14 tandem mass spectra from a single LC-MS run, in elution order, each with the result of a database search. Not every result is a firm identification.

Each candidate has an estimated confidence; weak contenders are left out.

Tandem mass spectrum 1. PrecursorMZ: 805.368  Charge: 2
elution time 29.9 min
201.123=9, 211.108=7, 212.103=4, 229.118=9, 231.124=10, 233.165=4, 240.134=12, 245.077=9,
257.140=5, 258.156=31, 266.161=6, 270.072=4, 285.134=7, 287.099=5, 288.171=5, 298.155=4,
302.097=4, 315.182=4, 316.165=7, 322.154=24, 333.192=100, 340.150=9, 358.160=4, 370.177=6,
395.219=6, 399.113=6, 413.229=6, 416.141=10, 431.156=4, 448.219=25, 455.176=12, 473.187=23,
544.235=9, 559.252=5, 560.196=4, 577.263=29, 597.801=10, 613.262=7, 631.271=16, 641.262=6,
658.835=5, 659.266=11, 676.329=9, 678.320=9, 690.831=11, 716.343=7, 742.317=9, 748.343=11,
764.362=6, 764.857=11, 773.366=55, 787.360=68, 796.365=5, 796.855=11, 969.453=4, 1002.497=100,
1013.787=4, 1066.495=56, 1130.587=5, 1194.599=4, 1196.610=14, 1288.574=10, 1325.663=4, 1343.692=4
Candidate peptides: {"NN[Deamidated]GEKPNITGFDM[Oxidation]R": "near certain, 98%"}
Source protein: Uncharacterized protein (CTHT_0025810, G0S681)
Observed mass: 1608.721 Da
Fragment ions: 258.16 y2-CH4SO+; 270.07 b3-NH3+; 287.10 b3+; 302.10 N[Deamidated]GE internal; 322.15 y2+; 399.11 b4-NH3+; 416.14 b4+; 544.24 b5+; 597.80 y10++; 641.26 y5+; 658.84 y12-CH4SO++; 678.32 y6-CH4SO+; 690.83 y12++; 716.34 y13-CH4SO++; 742.32 y6+; 748.34 y13++; 773.37 prec-CH4SO++; 796.37 prec-H2O++; 796.86 prec-NH3++; 969.45 b9+; 1002.50 y9-CH4SO+; 1066.50 y9+; 1130.59 y10-CH4SO+; 1194.60 y10+; 1288.57 b12+

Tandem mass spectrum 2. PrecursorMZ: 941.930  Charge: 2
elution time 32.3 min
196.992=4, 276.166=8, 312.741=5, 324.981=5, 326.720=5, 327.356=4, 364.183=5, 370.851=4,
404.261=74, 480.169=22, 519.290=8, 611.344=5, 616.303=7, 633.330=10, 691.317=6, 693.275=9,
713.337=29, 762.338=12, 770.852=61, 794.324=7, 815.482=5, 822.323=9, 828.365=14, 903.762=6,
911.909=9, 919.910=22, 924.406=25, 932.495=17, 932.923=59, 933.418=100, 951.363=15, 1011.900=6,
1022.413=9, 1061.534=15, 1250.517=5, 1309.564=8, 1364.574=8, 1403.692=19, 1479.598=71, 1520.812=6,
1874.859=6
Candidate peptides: {"LNDDVNEEWINDKTR, carrying a sodium ion in place of a proton (+21.982 Da) at an undetermined site": "very likely, 90%"}
Source protein: NADH-ubiquinone oxidoreductase 78 kDa subunit, mitochondrial (CTHT_0005960, G0RYA1)
Observed mass: 1881.845 Da
Fragment ions: 276.17 y2+; 404.26 y3+; 480.17 b4+; 519.29 y4+; 616.30 y5-NH3+; 633.33 y5+; 693.28 b6+; 794.32 a7+; 822.32 b7+; 828.37 y13++; 932.50 y7+; 932.92 prec-H2O++; 933.42 prec-NH3++; 951.36 b8+; 1061.53 y8+; 1250.52 b10+; 1364.57 b11+; 1403.69 y11+; 1479.60 b12+

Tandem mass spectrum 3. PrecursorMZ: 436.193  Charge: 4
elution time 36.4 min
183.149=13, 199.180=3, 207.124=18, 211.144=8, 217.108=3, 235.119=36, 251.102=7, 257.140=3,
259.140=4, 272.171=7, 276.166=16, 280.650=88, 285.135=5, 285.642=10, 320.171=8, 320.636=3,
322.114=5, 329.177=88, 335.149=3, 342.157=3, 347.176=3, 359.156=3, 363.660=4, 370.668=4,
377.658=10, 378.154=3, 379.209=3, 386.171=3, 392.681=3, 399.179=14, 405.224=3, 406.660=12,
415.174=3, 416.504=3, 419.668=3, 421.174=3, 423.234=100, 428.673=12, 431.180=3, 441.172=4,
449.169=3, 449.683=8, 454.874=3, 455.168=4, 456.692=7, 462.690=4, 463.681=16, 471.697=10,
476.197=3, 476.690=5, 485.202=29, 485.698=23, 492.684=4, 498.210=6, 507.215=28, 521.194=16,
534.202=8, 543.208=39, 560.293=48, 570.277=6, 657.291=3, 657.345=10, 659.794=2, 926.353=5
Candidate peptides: {"TDYPLIDNDPHFTR plus a calcium ion in place of two protons (+37.947 Da), site not determined": "toss-up, 40%", "something else": "toss-up, 60%"}
Observed mass: 1740.743 Da
Fragment ions: 183.15 PL-CO internal; 207.12 PH-CO internal; 211.14 PL internal; 235.12 PH internal; 257.14 HF-CO internal; 259.14 y2-NH3+; 276.17 y2+; 280.65 y4++; 285.14 HF internal; 320.17 y5-H2O++; 329.18 y5++; 405.22 y3-H2O+; 423.23 y3+; 454.87 y11+++; 560.29 y4+; 657.35 y5+

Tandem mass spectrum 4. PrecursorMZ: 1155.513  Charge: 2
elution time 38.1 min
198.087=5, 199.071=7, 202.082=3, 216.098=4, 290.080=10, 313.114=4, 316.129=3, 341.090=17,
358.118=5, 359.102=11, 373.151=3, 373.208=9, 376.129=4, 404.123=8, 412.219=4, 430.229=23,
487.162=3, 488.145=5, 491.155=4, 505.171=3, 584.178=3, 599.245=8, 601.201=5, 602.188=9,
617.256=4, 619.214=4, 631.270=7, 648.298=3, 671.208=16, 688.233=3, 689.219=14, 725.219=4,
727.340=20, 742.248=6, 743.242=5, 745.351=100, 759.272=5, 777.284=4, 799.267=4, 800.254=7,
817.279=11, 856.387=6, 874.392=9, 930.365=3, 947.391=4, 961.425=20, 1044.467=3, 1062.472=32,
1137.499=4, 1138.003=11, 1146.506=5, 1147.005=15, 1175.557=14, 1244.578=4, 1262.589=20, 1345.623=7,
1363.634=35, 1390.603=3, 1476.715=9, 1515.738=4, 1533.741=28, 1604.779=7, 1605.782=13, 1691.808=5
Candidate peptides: {"QSC[Carbamidomethyl]ENSAGLTSLTSEPW[Dioxidation]GPEK": "very likely, 90%"}
Source protein: Uncharacterized protein (CTHT_0052320, G0SDM6)
Observed mass: 2309.011 Da
Fragment ions: 198.09 b2-H2O+; 199.07 b2-NH3+; 202.08 NS internal; 216.10 b2+; 290.08 C[Carbamidomethyl]E internal; 316.13 PW[Dioxidation] internal; 358.12 b3-H2O+; 359.10 b3-NH3+; 373.15 PW[Dioxidation]G internal; 373.21 y3+; 376.13 b3+; 404.12 C[Carbamidomethyl]EN internal; 412.22 y4-H2O+; 430.23 y4+; 487.16 b4-H2O+; 488.15 b4-NH3+; 491.16 SC[Carbamidomethyl]EN internal; 505.17 b4+; 599.25 PW[Dioxidation]GPE internal; 601.20 b5-H2O+; 602.19 b5-NH3+; 619.21 b5+; 631.27 y5-NH3+; 648.30 y5+; 688.23 b6-H2O+; 689.22 b6-NH3+; 727.34 y6-H2O+; 745.35 y6+; 759.27 b7-H2O+; 777.28 b7+; 817.28 b8-NH3+; 856.39 y7-H2O+; 874.39 y7+; 930.37 b9-NH3+; 947.39 b9+; 961.43 y8+; 1044.47 y9-H2O+; 1062.47 y9+; 1146.51 prec-H2O++; 1147.01 prec-NH3++; 1175.56 y10+; 1244.58 y11-H2O+; 1262.59 y11+; 1345.62 y12-H2O+; 1363.63 y12+; 1476.72 y13+; 1515.74 y14-H2O+; 1533.74 y14+; 1604.78 y15+; 1605.78 y15+ 13C; 1691.81 y16+

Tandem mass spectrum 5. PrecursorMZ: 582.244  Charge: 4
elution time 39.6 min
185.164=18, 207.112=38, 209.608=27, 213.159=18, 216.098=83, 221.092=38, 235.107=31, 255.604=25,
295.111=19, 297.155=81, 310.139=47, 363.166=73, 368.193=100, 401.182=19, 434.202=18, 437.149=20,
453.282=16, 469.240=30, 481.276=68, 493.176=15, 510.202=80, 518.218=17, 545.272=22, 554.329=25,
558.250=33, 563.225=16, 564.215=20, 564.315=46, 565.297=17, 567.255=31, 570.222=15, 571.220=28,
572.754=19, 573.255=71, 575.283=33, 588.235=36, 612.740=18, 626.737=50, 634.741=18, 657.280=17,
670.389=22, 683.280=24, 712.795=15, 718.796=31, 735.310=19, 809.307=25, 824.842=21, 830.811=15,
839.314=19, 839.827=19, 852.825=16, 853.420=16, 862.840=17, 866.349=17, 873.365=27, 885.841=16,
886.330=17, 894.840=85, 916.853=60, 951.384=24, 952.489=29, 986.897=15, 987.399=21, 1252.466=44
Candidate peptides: {"TNFM[Oxidation]APGMEEDRPMGQIAYGA plus an aluminium ion in place of three protons (+23.958 Da), site not determined": "very likely, 90%"}
Source protein: NADH-ubiquinone oxidoreductase 78 kDa subunit, mitochondrial (CTHT_0005960, G0RYA1)
Observed mass: 2324.947 Da
Fragment ions: 216.10 b2+; 310.14 y3+; 363.17 b3+; 493.18 b4-NH3+; 510.20 b4+; 563.23 b5-H2O+; 564.22 b5-NH3+; 735.31 b7+; 824.84 y15++; 852.83 b15++; 866.35 b8+; 873.37 y16++; 916.85 b16++

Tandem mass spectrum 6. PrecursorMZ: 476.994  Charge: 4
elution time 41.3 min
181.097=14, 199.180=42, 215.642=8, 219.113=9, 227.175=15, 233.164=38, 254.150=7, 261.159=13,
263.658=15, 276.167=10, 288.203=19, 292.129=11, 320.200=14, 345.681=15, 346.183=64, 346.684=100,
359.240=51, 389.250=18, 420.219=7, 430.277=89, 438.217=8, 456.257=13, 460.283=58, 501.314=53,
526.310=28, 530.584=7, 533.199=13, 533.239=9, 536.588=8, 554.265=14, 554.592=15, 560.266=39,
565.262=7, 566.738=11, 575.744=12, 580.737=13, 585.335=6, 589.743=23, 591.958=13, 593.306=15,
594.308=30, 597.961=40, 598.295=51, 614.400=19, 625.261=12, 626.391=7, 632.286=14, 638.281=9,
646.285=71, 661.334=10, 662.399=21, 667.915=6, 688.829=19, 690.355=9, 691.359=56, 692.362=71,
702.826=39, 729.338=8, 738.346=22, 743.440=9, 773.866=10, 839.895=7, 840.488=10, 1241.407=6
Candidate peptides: {"LLANGDKWEPELAAAIR with a calcium ion in place of two protons (+37.947 Da); the site is not settled": "very likely, 90%"}
Source protein: Oxidoreductase-like protein (CTHT_0050220, G0SBG8)
Observed mass: 1903.947 Da
Fragment ions: 199.18 a2+; 215.64 y4++; 227.18 b2+; 288.20 y2+; 359.24 y3+; 430.28 y4+; 501.31 y5+; 533.24 b9++; 536.59 y14+++; 560.27 y15+++; 597.96 y16+++; 598.30 y16+++ 13C; 614.40 y6+; 646.29 b11++; 661.33 y11++; 702.83 b12++; 729.34 b13-H2O++; 738.35 b13++; 743.44 y7+; 773.87 b14++; 839.90 y15++; 840.49 y8+

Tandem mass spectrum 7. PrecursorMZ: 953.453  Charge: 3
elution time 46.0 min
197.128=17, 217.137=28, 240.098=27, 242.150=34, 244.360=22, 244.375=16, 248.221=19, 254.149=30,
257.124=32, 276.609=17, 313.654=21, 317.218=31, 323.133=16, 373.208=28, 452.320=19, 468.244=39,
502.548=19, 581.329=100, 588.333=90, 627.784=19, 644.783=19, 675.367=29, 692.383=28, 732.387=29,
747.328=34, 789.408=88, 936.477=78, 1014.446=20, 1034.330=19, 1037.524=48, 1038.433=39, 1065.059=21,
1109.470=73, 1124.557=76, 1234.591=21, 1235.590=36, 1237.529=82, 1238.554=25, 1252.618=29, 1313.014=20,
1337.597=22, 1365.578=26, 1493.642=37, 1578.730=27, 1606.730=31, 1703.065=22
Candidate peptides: {"MLD[Dehydrated]DFDRYAQQQLQSTFGGSPSSLGK": "long shot, 30%", "MLDD[Dehydrated]FDRYAQQQLQSTFGGSPSSLGK": "long shot, 30%", "MLDDFD[Dehydrated]RYAQQQLQSTFGGSPSSLGK": "long shot, 30%", "something else": "long shot, 10%"}
Source protein: Putative heat shock protein (CTHT_0042100, G0SAF6)
Observed mass: 2857.337 Da
Fragment ions under the best match: 217.14 a2+; 242.15 QL internal; 257.12 QQ internal; 317.22 y3+; 588.33 y6+; 675.37 y7+; 732.39 y8+; 747.33 b12++; 789.41 y9+; 936.48 y10+; 1037.52 y11+; 1038.43 b8+; 1109.47 b9+; 1124.56 y12+; 1235.59 y13-NH3+; 1237.53 b10+; 1252.62 y13+; 1337.60 a11+; 1365.58 b11+; 1493.64 b12+; 1578.73 a13+; 1606.73 b13+

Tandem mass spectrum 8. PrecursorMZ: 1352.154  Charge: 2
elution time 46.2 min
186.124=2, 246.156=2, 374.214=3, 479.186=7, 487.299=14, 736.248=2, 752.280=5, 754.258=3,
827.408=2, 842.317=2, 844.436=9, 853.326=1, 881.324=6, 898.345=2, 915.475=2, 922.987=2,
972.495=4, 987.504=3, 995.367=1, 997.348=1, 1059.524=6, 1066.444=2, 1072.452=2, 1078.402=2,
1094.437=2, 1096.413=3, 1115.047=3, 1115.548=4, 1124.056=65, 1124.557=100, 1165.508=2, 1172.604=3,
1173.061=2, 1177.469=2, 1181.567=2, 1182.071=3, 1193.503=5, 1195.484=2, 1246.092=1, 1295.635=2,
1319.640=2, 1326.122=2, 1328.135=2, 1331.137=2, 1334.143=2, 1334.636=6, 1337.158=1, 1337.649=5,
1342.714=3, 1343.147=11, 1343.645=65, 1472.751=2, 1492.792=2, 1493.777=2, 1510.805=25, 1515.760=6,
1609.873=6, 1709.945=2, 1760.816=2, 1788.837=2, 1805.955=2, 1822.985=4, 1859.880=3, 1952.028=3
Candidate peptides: {"NVQDGSEENVVPAGLISGAPMELQAR with a sodium ion in place of a proton (+21.982 Da); the site is not settled": "very likely, 90%"}
Source protein: NADH dehydrogenase [ubiquinone] iron-sulfur protein 4, mitochondrial (CTHT_0039340, G0S3Y7)
Observed mass: 2702.293 Da
Fragment ions: 186.12 a2+; 246.16 y2+; 374.21 y3+; 479.19 b4+; 487.30 y4+; 752.28 b7+; 827.41 y7-NH3+; 844.44 y7+; 853.33 a8+; 881.32 b8+; 915.48 y8+; 972.50 y9+; 995.37 b9+; 1059.52 y10+; 1066.44 a10+; 1094.44 b10+; 1165.51 a11+; 1172.60 y11+; 1173.06 y23-NH3++; 1181.57 y23++; 1182.07 y23++ 13C; 1193.50 b11+; 1342.71 y13+; 1343.15 prec-H2O++; 1343.65 prec-NH3++; 1492.79 y15-H2O+; 1493.78 y15-NH3+; 1510.81 y15+; 1609.87 y16+; 1788.84 b18+; 1805.96 y18-NH3+; 1822.99 y18+; 1859.88 b19+; 1952.03 y19+

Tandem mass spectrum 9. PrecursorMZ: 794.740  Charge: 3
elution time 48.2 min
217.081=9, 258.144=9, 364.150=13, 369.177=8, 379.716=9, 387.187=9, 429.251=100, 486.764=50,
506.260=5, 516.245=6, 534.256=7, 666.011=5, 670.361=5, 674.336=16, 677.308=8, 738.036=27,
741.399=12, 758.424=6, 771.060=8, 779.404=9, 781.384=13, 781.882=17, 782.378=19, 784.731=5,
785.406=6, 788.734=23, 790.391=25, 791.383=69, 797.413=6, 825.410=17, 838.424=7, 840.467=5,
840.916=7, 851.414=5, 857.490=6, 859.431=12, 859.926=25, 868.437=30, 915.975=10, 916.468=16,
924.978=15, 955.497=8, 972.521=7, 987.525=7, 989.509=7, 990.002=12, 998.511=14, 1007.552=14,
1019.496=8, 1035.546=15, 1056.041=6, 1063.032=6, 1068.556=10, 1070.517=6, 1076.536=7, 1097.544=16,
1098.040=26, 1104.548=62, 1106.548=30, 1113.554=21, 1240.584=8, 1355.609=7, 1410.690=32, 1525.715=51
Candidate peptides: unidentified
Observed mass: 2381.198 Da

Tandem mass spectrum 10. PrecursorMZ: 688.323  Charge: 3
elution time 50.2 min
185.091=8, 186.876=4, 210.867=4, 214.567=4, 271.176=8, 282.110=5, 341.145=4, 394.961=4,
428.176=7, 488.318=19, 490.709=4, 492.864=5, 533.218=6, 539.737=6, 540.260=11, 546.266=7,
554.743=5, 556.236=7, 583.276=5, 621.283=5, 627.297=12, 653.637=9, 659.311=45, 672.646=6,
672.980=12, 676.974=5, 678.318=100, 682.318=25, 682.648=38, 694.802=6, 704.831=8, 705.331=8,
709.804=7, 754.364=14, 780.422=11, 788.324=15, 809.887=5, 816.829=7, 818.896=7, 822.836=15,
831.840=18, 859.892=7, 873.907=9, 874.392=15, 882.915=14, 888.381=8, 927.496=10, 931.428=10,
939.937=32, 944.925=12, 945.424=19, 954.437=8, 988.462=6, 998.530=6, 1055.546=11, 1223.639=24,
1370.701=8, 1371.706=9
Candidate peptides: no confident match
Observed mass: 2061.947 Da

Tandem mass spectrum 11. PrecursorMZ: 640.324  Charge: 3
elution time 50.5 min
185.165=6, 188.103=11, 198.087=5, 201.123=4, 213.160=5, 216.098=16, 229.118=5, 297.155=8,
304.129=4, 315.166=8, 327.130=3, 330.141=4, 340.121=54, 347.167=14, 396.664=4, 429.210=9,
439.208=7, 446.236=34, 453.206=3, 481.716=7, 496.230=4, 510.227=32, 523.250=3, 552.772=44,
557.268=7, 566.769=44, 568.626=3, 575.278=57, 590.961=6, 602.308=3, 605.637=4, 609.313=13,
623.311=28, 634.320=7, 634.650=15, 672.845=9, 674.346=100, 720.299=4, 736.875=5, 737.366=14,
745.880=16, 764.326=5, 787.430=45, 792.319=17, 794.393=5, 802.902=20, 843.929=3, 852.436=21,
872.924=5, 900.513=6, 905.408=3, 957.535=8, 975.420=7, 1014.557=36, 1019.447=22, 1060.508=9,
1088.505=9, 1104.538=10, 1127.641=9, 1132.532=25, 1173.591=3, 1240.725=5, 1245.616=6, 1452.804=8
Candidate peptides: {"NTVNPDIIGGLIVEVGDR with a calcium ion in place of two protons (+37.947 Da); the site is not settled": "very likely, 90%"}
Source protein: ATP synthase subunit 5, mitochondrial (CTHT_0005850, G0RY90)
Observed mass: 1917.950 Da
Fragment ions: 185.17 IV-CO internal; 188.10 a2+; 198.09 b2-H2O+; 201.12 TV internal; 213.16 IV internal; 216.10 b2+; 229.12 VE internal; 297.16 b3-H2O+; 315.17 b3+; 330.14 y3-NH3+; 347.17 y3+; 429.21 b4+; 446.24 y4+; 557.27 y5-H2O+; 568.63 y16+++; 575.28 y5+; 602.31 y17+++; 634.32 prec-H2O+++; 634.65 prec-NH3+++; 674.35 y6+; 736.88 y14-H2O++; 737.37 y14-NH3++; 745.88 y14++; 764.33 a7+; 787.43 y7+; 792.32 b7+; 794.39 y15-NH3++; 802.90 y15++; 843.93 y16-NH3++; 852.44 y16++; 900.51 y8+; 905.41 b8+; 957.54 y9+; 1014.56 y10+; 1019.45 b10+; 1104.54 a11+; 1127.64 y11+; 1132.53 b11+; 1240.73 y12+; 1245.62 b12+

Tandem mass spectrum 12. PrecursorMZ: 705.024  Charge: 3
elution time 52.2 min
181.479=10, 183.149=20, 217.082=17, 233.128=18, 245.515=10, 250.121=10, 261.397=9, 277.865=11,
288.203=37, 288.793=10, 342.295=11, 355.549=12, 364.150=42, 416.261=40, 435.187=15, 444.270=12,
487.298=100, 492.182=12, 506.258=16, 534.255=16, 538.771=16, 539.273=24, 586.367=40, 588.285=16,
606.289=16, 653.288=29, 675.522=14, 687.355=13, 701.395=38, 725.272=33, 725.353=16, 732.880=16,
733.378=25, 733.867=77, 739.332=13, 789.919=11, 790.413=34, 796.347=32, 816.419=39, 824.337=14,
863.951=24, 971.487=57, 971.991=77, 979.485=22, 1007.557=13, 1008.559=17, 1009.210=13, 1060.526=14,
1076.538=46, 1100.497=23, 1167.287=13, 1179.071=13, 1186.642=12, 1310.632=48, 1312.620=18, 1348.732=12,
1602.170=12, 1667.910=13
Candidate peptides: not identified
Observed mass: 2112.050 Da

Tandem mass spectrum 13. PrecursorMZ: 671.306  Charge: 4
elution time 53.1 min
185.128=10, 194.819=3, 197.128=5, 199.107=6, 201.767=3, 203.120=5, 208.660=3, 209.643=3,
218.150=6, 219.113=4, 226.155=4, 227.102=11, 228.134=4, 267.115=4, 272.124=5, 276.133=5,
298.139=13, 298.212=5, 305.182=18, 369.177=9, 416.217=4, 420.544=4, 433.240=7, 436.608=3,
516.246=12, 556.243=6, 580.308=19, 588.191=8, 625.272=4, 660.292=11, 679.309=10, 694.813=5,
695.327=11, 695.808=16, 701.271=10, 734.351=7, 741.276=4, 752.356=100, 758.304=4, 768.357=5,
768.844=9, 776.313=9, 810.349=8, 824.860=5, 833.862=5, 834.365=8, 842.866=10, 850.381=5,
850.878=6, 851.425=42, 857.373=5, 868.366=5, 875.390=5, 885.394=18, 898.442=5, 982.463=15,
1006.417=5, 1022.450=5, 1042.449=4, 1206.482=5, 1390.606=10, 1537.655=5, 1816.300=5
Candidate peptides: {"AILNGEGDDLPEAAFYMVGDFQSAK with an aluminium ion in place of three protons (+23.958 Da); the site is not settled": "very likely, 90%"}
Source protein: ATP synthase subunit beta (CTHT_0006240, G0RYC9)
Observed mass: 2681.195 Da
Fragment ions: 185.13 b2+; 218.15 y2+; 219.11 AF internal; 228.13 LN internal; 272.12 VGD internal; 276.13 FQ internal; 298.21 b3+; 305.18 y3+; 416.22 y4-NH3+; 433.24 y4+; 580.31 y5+; 625.27 y23++++; 734.35 y7-H2O+; 752.36 y7+; 833.86 y15-H2O++; 834.37 y15-H2O++ 13C; 842.87 y15++; 851.43 y8+; 868.37 b9-NH3+; 885.39 b9+; 982.46 y9+; 1390.61 b14+

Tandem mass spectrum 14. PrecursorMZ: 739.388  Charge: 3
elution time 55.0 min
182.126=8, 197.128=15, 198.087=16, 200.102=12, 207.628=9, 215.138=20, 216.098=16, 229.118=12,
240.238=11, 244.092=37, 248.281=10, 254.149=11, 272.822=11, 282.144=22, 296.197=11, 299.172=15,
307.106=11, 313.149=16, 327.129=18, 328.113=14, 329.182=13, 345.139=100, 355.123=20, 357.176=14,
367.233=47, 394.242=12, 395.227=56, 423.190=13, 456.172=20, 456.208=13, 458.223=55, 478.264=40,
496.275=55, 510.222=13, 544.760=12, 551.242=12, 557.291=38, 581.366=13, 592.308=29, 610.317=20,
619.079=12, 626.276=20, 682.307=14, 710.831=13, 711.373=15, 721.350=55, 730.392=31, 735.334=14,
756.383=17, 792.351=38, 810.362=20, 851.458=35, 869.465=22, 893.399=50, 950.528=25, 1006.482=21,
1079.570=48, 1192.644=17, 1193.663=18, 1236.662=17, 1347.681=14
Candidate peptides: {"QAVITNELVEIIT[Dehydrated]GATASKEM[Oxidation]": "toss-up, 40%", "QAVITNELVEIITGAT[Dehydrated]ASKEM[Oxidation]": "long shot, 30%", "something else": "long shot, 30%"}
Observed mass: 2215.142 Da
Fragment ions under the best match: 197.13 IT[Dehydrated] internal; 198.09 TN-H2O internal; 200.10 b2+; 215.14 IT internal; 216.10 TN internal; 229.12 VE internal; 244.09 NE internal; 254.15 IT[Dehydrated]G internal; 282.14 b3-NH3+; 299.17 b3+; 313.15 T[Dehydrated]GAT internal; 327.13 TNE-H2O internal; 329.18 ITN internal; 345.14 TNE internal; 357.18 NEL internal; 367.23 IIT[Dehydrated]G internal; 394.24 b4-H2O+; 395.23 b4-NH3+; 423.19 y3+; 458.22 ITNE internal; 496.28 b5-NH3+; 510.22 y4+; 610.32 b6-NH3+; 682.31 y6+; 735.33 y7-H2O+; 756.38 b7+; 792.35 y8-H2O+; 810.36 y8+; 851.46 b8-H2O+; 869.47 b8+; 893.40 y9+; 950.53 b9-H2O+; 1006.48 y10+; 1079.57 b10-H2O+; 1192.64 b11-H2O+; 1347.68 y13+

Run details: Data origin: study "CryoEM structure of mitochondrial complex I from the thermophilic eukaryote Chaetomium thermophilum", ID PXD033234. Sample origin: Thermochaetoides thermophila. Recorded for this sample: material: purified mitochondrial complex I. The digest was prepared with trypsin. Acquired on Orbitrap Fusion Lumos with HCD.